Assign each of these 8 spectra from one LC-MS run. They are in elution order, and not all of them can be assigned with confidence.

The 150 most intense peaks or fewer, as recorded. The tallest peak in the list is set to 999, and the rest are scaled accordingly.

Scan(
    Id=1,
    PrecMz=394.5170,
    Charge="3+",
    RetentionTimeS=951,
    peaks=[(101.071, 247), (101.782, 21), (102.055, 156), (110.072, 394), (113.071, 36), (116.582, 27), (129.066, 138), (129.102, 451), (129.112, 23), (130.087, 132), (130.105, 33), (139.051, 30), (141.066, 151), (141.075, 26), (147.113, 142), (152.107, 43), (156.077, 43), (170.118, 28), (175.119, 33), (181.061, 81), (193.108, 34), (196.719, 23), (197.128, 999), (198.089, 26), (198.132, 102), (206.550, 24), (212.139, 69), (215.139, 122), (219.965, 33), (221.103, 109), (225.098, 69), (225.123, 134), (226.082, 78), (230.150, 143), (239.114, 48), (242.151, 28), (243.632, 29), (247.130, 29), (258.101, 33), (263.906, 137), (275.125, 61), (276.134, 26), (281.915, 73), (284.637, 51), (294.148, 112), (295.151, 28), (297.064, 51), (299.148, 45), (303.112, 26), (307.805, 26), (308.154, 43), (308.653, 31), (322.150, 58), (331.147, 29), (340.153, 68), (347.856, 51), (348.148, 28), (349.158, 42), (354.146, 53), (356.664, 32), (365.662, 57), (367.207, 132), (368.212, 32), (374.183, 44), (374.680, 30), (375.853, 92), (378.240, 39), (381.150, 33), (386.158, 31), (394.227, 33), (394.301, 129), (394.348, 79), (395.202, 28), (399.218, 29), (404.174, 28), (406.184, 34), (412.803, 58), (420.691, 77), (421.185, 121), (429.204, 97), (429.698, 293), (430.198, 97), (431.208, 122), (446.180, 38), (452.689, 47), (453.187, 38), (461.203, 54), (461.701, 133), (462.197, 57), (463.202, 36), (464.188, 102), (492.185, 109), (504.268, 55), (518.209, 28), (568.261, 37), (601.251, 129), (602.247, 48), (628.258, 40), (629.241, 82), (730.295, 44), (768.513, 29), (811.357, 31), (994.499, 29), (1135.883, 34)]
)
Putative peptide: ELQNEHHM[+15.9949]K
Probability: 0.99
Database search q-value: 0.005
Peak assignments:
- y1 +K, 147.113
- y2 +M[+15.9949], 294.148
- y3 +H, 431.208
- y4 +H, 568.261
- y4++, 284.637
- y5++ +E, 349.158
- y6 +N, 811.357
- y6++, 406.184
- y1-H2O, 129.102
- y1-NH3, 130.087
- y2-CH4SO, 230.150
- y3-CH4SO, 367.207
- y4-CH4SO, 504.268
- y5-H2O++, 340.153
- y6-CH4SO++, 374.183
- y7-H2O++, 461.203
- y7-NH3++, 461.701
- b2-H2O, 225.123
- a1, 102.055
- a2, 215.139
- internal NEH, 381.150
- internal NEHH, 518.209
- imm. Q, 101.071
- imm. H, 110.072
- y1-H2O isotope, 130.105
- y2 isotope, 295.151
- y3-CH4SO isotope, 368.212

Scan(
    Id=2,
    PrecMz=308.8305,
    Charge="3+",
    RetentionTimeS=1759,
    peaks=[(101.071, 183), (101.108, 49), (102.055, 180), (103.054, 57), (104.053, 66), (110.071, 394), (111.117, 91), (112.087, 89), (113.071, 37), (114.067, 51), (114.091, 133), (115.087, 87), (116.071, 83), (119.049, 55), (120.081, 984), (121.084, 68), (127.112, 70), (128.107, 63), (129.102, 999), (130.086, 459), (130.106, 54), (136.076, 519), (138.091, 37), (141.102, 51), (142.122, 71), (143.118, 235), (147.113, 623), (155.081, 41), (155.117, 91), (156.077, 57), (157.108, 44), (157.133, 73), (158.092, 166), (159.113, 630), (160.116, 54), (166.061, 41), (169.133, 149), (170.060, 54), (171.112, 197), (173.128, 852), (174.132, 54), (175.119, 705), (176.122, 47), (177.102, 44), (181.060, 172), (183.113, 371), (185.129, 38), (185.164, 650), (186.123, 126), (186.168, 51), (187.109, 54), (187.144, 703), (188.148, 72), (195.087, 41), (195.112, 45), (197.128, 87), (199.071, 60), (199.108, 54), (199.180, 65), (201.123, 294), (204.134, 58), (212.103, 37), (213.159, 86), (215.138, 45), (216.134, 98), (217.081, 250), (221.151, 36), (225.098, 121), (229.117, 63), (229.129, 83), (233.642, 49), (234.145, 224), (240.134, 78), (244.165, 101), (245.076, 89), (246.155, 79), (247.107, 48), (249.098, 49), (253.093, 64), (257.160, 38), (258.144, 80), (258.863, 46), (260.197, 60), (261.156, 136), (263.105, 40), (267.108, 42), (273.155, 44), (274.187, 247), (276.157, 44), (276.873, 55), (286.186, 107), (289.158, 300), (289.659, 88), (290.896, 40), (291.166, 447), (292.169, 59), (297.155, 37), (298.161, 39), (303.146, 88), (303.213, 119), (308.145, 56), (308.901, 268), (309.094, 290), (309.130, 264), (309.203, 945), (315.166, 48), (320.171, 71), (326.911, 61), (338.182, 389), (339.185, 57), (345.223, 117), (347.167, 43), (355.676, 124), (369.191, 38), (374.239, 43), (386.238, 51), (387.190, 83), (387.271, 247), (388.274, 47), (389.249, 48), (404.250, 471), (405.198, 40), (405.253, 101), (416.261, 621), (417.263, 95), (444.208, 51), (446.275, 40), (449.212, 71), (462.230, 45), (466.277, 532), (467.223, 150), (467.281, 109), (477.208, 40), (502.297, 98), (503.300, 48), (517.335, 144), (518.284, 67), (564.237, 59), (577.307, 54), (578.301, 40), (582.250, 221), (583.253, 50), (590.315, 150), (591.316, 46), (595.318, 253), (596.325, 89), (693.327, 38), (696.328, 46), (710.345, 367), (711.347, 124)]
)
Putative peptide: TLDEYRK
Probability: 0.50
Runners-up: TIDEYRK 0.50
The I/L forms fit the peaks equally well.
Peak assignments (top candidate):
- y1 +K, 147.113
- y2 +R, 303.213
- y3 +Y, 466.277
- y3++, 233.642
- y4 +E, 595.318
- y4++, 298.161
- y5 +D, 710.345
- y5++, 355.676
- b2 +TL, 215.138
- y1-H2O, 129.102
- y1-NH3, 130.086
- y2-NH3, 286.186
- y4-H2O, 577.307
- y4-H2O++, 289.158
- y5-NH3++, 347.167
- b2-H2O, 197.128
- a2, 187.144
- internal EYR, 449.212
- internal DEYR, 564.237
- imm. K, 101.108
- imm. E, 102.055
- imm. R-NH3, 112.087
- imm. Y, 136.076
- y1-H2O isotope, 130.106
- a2 isotope, 188.148
- y4-H2O++ isotope, 289.659
- y3 isotope, 467.281
- y4 isotope, 596.325
- y5 isotope, 711.347

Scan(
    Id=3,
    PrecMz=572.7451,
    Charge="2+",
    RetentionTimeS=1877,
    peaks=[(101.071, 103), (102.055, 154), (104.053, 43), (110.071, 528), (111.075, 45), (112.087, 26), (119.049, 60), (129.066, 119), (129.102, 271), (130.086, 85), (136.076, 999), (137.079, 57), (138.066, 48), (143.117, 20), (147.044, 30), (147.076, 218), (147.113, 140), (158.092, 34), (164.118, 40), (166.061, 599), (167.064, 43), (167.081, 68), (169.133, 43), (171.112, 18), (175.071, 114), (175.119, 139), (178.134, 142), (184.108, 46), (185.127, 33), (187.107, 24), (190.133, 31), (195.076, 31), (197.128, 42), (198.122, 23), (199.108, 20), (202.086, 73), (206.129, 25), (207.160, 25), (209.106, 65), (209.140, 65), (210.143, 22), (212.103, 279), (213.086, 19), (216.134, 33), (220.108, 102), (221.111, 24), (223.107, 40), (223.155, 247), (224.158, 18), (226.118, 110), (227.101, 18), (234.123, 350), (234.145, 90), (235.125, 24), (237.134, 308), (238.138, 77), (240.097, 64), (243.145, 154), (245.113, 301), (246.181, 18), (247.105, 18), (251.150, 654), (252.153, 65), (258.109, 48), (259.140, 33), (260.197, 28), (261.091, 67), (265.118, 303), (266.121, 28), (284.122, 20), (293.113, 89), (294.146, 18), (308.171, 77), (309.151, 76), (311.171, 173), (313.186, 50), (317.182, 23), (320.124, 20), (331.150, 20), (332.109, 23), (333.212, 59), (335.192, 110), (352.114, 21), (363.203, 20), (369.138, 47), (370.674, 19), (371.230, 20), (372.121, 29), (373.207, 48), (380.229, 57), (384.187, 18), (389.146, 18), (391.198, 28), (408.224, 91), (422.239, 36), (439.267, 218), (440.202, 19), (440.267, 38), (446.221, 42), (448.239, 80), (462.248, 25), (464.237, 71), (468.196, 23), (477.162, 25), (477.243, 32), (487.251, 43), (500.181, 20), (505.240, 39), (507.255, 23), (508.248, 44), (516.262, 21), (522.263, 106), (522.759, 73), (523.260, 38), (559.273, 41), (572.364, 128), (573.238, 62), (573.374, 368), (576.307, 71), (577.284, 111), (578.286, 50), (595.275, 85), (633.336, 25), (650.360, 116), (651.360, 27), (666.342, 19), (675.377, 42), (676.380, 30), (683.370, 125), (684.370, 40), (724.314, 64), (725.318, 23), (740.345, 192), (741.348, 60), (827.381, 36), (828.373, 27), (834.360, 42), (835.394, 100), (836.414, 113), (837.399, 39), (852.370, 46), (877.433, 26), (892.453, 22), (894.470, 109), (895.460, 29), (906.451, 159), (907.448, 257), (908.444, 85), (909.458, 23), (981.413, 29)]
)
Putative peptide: YEQEMETSK
Probability: 0.99
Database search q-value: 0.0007
Peak assignments:
- y1 +K, 147.113
- y2 +S, 234.145
- y3 +T, 335.192
- y4 +E, 464.237
- y5 +M, 595.275
- y6 +E, 724.314
- y7 +Q, 852.370
- y8 +E, 981.413
- b2 +YE, 293.113
- y1-H2O, 129.102
- y1-NH3, 130.086
- y2-H2O, 216.134
- y3-H2O, 317.182
- y4-H2O, 446.221
- y7-H2O, 834.360
- a2, 265.118
- internal QEM, 389.146
- imm. Q, 101.071
- imm. E, 102.055
- imm. M, 104.053
- imm. Y, 136.076
- imm. Y isotope, 137.079
- a2 isotope, 266.121
- y6 isotope, 725.318

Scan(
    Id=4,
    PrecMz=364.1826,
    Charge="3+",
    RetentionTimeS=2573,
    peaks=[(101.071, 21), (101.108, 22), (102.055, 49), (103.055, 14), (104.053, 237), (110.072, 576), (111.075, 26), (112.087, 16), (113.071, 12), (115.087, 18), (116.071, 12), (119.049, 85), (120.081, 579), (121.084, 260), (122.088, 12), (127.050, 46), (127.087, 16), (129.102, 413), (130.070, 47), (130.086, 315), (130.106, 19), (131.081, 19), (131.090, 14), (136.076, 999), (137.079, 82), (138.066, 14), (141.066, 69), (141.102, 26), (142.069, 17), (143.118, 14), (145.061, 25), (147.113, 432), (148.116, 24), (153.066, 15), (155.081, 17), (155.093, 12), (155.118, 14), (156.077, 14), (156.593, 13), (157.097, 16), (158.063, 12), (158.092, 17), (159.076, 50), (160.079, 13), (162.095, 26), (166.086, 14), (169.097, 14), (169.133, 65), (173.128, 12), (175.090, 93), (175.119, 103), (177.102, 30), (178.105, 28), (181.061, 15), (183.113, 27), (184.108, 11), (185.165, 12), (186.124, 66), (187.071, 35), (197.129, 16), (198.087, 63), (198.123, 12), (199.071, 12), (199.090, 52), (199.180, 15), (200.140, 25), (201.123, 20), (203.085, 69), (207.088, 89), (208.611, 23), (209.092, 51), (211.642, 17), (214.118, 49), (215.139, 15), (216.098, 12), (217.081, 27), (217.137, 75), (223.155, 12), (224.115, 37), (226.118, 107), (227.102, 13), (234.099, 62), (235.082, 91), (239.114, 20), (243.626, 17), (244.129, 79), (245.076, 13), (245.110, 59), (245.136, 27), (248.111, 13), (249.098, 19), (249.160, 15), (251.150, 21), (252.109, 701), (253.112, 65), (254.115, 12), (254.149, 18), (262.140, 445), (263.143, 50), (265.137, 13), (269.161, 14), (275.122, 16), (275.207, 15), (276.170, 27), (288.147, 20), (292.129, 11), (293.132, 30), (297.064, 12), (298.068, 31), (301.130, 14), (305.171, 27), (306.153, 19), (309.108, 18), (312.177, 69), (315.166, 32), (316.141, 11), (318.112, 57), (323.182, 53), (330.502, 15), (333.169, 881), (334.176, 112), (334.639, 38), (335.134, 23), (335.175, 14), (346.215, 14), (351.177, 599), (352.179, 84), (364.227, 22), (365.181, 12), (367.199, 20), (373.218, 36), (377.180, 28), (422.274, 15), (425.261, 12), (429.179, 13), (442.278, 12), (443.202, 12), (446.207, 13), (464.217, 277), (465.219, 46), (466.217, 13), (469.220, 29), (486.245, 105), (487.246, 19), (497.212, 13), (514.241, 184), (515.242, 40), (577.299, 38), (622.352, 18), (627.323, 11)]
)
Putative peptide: HNVYIMADK
Probability: 0.99
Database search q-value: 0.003
Source protein: Green fluorescent protein (GFP, P42212)
Position in protein: 148-156
Peak assignments:
- y1 +K, 147.113
- y2 +D, 262.140
- y4 +MA, 464.217
- y5 +I, 577.299
- b2 +HN, 252.109
- b3 +V, 351.177
- b4 +Y, 514.241
- b5 +I, 627.323
- y1-H2O, 129.102
- y1-NH3, 130.086
- y2-H2O, 244.129
- y2-NH3, 245.110
- y3-H2O, 315.166
- y4-H2O, 446.207
- b2-H2O, 234.099
- b2-NH3, 235.082
- b3-H2O, 333.169
- b4-NH3, 497.212
- a2, 224.115
- a3, 323.182
- a4, 486.245
- internal AD-CO, 159.076
- internal MA-CO, 175.090
- internal NV-CO, 186.124
- internal AD, 187.071
- internal MA, 203.085
- internal NV, 214.118
- internal MAD, 318.112
- internal NVY, 377.180
- imm. K, 101.108
- imm. M, 104.053
- imm. H, 110.072
- imm. Y, 136.076
- imm. H isotope, 111.075
- y1-H2O isotope, 130.106
- y1-NH3 isotope, 131.090
- imm. Y isotope, 137.079
- y1 isotope, 148.116
- internal AD-CO isotope, 160.079
- b2 isotope, 253.112
- b2 2nd isotope, 254.115
- y2 isotope, 263.143
- b3 isotope, 352.179
- y4 isotope, 465.219
- a4 isotope, 487.246
- b4 isotope, 515.242

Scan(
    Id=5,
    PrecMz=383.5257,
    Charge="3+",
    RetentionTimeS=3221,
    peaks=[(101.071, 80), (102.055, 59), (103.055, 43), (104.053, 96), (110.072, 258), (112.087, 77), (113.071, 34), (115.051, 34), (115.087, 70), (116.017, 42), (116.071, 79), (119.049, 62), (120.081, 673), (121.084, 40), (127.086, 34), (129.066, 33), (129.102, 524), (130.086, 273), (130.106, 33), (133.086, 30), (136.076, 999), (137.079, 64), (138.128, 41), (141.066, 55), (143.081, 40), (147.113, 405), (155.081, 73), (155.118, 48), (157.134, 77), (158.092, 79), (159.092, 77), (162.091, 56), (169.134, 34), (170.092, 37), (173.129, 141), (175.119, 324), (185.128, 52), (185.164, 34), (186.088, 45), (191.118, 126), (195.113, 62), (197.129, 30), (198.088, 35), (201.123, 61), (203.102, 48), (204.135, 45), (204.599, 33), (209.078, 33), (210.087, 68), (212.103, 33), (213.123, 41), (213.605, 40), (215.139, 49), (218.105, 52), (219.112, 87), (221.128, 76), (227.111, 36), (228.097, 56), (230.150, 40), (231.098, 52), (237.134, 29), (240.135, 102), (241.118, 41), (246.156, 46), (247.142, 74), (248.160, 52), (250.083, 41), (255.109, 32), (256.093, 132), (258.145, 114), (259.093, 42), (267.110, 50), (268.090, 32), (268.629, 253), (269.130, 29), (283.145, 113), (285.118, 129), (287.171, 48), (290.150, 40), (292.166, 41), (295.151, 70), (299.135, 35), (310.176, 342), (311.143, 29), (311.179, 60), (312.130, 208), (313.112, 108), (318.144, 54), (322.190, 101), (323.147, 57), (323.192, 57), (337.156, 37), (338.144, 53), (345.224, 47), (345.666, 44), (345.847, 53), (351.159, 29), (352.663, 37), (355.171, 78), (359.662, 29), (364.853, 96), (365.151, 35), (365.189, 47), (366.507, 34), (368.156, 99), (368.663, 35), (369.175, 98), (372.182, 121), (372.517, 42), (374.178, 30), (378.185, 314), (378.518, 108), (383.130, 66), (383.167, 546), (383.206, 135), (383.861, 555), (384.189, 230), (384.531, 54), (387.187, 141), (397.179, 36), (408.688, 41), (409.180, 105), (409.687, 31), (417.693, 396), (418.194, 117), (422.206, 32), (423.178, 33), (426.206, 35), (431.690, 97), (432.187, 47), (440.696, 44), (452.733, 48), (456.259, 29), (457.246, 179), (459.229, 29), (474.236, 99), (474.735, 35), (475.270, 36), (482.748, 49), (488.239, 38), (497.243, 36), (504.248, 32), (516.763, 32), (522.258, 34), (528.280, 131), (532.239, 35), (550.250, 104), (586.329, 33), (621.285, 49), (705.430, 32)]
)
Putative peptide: KEEYAAFYK
Probability: 0.99
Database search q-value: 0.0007
Peak assignments:
- y1 +K, 147.113
- y2 +Y, 310.176
- y3 +F, 457.246
- y4 +A, 528.280
- b2 +KE, 258.145
- b3 +E, 387.187
- b4 +Y, 550.250
- b5 +A, 621.285
- y1-H2O, 129.102
- y1-NH3, 130.086
- y2-H2O, 292.166
- b2-H2O, 240.135
- b2-NH3, 241.118
- b3-H2O, 369.175
- b4-H2O, 532.239
- a2, 230.150
- a4, 522.258
- internal AAF, 290.150
- imm. E, 102.055
- imm. F, 120.081
- imm. Y, 136.076
- imm. F isotope, 121.084
- y1-H2O isotope, 130.106
- imm. Y isotope, 137.079
- y2 isotope, 311.179

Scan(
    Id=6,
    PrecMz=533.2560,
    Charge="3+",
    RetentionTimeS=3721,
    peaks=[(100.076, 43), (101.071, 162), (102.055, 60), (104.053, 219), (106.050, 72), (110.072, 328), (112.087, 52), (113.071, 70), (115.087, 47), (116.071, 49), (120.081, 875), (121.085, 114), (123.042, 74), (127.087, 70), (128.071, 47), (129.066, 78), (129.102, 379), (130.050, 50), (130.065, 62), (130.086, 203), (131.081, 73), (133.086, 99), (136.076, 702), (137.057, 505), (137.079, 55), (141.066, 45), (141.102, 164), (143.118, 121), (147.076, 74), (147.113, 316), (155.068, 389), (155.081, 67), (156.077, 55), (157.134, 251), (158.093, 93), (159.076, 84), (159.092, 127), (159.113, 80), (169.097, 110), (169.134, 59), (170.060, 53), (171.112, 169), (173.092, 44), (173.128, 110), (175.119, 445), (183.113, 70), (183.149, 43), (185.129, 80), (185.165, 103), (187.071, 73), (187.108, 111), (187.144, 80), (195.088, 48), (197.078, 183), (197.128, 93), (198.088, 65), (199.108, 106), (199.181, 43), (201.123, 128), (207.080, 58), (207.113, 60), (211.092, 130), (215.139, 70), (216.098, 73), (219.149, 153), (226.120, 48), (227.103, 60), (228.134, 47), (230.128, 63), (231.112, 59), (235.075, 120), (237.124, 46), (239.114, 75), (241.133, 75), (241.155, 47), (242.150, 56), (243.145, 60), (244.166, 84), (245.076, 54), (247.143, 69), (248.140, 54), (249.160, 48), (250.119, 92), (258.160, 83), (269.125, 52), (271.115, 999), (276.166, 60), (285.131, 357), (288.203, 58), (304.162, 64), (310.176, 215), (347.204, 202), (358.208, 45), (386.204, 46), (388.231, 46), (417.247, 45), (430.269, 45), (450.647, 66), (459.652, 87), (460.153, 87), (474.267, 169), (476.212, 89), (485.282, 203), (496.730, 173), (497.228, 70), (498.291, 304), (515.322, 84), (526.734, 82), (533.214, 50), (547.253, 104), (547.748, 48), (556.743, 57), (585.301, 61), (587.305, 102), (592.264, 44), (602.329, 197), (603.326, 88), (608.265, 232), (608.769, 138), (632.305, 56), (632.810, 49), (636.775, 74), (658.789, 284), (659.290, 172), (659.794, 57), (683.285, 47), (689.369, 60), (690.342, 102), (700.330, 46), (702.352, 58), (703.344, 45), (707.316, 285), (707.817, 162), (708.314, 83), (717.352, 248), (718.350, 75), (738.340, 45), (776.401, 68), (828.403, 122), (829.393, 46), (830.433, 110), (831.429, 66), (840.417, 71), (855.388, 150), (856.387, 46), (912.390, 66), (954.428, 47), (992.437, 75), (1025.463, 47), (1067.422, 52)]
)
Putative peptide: ALPTYTPESPGDATR + a sodium ion in place of a proton (+21.982 Da) (site open)
Probability: 0.90
Peak assignments:
- y1 +R, 175.119
- y2 +T, 276.166
- y3 +A, 347.204
- y9++, 476.212
- y10++ +T, 526.734
- y11++ +Y, 608.265
- y12++ +T, 658.789
- y13++ +P, 707.316
- b2 +AL, 185.129
- y1-NH3, 158.093
- a2, 157.134
- imm. R-NH3, 112.087
- imm. Y, 136.076
- imm. Y isotope, 137.079
- y11++ isotope, 608.769
- y12++ isotope, 659.290
- y12++ 2nd isotope, 659.794
- y13++ isotope, 707.817
- y13++ 2nd isotope, 708.314

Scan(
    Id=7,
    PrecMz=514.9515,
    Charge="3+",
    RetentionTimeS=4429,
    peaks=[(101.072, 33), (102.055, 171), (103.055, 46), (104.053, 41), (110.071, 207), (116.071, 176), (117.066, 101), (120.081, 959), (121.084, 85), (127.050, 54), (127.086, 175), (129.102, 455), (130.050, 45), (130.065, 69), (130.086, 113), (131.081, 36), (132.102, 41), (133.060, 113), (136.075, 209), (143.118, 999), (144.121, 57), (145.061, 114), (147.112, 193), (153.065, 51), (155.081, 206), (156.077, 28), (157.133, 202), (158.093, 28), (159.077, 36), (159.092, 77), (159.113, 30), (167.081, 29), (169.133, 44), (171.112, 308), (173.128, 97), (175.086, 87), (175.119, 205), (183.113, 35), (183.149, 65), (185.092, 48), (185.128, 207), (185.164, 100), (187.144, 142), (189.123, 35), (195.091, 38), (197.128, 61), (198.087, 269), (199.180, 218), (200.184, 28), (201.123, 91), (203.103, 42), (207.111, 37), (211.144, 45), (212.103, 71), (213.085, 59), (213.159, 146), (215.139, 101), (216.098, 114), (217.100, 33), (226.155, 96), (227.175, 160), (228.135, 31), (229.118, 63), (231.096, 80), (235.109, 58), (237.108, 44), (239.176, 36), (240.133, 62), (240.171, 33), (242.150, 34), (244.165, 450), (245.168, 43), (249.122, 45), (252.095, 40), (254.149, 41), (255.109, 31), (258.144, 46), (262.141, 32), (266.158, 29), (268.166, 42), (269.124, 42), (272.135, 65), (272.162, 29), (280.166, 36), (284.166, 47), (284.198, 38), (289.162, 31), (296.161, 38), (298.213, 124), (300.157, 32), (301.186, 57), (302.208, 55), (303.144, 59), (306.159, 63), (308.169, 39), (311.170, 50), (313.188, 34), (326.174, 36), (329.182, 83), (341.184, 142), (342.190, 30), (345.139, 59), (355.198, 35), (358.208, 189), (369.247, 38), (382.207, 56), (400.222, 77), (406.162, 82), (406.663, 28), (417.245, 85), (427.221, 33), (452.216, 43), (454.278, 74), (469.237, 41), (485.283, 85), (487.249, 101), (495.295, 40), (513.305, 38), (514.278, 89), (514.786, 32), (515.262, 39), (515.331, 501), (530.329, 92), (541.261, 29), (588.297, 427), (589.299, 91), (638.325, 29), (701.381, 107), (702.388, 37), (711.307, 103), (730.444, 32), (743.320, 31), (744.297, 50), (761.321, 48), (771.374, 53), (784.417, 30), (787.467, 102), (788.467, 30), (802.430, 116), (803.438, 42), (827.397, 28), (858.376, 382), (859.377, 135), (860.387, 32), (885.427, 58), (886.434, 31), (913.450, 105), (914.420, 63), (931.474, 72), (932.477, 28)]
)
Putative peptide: GSALLAVETLTENPK
Probability: 0.99
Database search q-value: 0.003
Peak assignments:
- y1 +K, 147.112
- y2 +P, 244.165
- y3 +N, 358.208
- y4 +E, 487.249
- y5 +T, 588.297
- y6 +L, 701.381
- y7 +T, 802.430
- y8 +E, 931.474
- b2 +GS, 145.061
- b3 +A, 216.098
- b4 +L, 329.182
- b6 +LA, 513.305
- y1-H2O, 129.102
- y1-NH3, 130.086
- y2-H2O, 226.155
- y3-NH3, 341.184
- y4-H2O, 469.237
- y7-H2O, 784.417
- b2-H2O, 127.050
- b3-H2O, 198.087
- b4-H2O, 311.170
- b6-H2O, 495.295
- a2, 117.066
- a4, 301.186
- internal SAL-H2O, 254.149
- internal SAL, 272.162
- internal LAV, 284.198
- internal ALL, 298.213
- internal AVE, 300.157
- internal TEN, 345.139
- internal ALLA, 369.247
- imm. E, 102.055
- b3 isotope, 217.100
- y2 isotope, 245.168
- y3-NH3 isotope, 342.190
- y5 isotope, 589.299
- y6 isotope, 702.388
- y7 isotope, 803.438
- y8 isotope, 932.477

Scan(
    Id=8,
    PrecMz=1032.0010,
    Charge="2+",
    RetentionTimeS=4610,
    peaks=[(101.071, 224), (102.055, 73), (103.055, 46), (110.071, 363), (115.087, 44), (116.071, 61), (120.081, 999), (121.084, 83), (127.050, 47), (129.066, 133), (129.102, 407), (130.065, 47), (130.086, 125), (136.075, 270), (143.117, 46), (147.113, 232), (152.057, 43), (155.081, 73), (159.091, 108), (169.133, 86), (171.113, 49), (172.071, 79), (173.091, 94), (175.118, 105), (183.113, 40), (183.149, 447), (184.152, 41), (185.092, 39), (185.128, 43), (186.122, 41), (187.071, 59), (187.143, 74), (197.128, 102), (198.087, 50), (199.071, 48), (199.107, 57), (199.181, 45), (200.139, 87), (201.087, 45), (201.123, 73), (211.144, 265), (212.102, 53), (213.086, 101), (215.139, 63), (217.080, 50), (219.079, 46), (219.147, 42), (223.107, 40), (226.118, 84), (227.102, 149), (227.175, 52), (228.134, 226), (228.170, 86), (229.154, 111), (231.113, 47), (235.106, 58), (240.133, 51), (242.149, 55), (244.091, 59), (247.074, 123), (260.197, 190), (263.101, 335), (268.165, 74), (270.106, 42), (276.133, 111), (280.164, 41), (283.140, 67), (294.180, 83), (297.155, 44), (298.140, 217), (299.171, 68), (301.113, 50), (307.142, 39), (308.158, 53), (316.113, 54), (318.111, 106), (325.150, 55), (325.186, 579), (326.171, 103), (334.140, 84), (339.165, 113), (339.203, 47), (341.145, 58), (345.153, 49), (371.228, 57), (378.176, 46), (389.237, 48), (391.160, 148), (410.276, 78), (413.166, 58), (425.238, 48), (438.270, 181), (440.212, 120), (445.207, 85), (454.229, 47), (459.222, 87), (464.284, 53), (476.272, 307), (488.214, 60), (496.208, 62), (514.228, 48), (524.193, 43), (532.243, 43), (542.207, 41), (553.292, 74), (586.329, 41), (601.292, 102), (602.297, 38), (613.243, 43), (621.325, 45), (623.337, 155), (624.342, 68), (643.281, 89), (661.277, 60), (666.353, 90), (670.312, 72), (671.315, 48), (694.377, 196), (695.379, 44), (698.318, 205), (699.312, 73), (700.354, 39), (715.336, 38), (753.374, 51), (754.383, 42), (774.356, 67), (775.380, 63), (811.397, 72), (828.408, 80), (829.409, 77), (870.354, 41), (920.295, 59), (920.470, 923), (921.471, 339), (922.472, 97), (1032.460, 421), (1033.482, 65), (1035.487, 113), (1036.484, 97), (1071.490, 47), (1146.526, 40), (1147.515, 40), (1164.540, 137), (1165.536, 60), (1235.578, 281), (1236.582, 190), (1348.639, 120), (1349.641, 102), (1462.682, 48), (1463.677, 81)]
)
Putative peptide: GAFDPLNLAEDPEAFSELK
Probability: 0.99
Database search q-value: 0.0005
Peak assignments:
- y1 +K, 147.113
- y2 +L, 260.197
- y3 +E, 389.237
- y4 +S, 476.272
- y5 +F, 623.337
- y6 +A, 694.377
- y8 +PE, 920.470
- y9 +D, 1035.487
- y10 +E, 1164.540
- y11 +A, 1235.578
- y13 +NL, 1462.682
- b2 +GA, 129.066
- b3 +F, 276.133
- b4 +D, 391.160
- b5 +P, 488.214
- b6 +L, 601.292
- b7 +N, 715.336
- y1-H2O, 129.102
- y1-NH3, 130.086
- y3-H2O, 371.228
- y10-H2O, 1146.526
- y10-NH3, 1147.515
- y15-NH3++, 828.408
- b7-NH3, 698.318
- b8-NH3, 811.397
- a2, 101.071
- internal PEA, 298.140
- internal NLA, 299.171
- internal AED, 316.113
- internal PLN, 325.186
- internal DPL, 326.171
- internal AFD, 334.140
- internal AEDP, 413.166
- internal PLNL, 438.270
- internal DPLN, 440.212
- internal PEAF, 445.207
- internal PEAFSE, 661.277
- imm. E, 102.055
- imm. F, 120.081
- imm. F isotope, 121.084
- b6 isotope, 602.297
- y5 isotope, 624.342
- y6 isotope, 695.379
- y8 isotope, 921.471
- y8 2nd isotope, 922.472
- y9 isotope, 1036.484
- y10 isotope, 1165.536
- y11 isotope, 1236.582
- y13 isotope, 1463.677

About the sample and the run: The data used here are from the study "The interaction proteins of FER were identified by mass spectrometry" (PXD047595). Biological source: Arabidopsis thaliana. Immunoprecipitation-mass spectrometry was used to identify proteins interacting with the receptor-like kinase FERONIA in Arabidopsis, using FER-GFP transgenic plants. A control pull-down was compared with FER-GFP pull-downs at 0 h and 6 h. Experimental condition: genotype: FER-GFP transgenic; treatment: FER-GFP pull-down. Protease used: trypsin. Instrument used: Q Exactive Plus. Fragmentation used: HCD.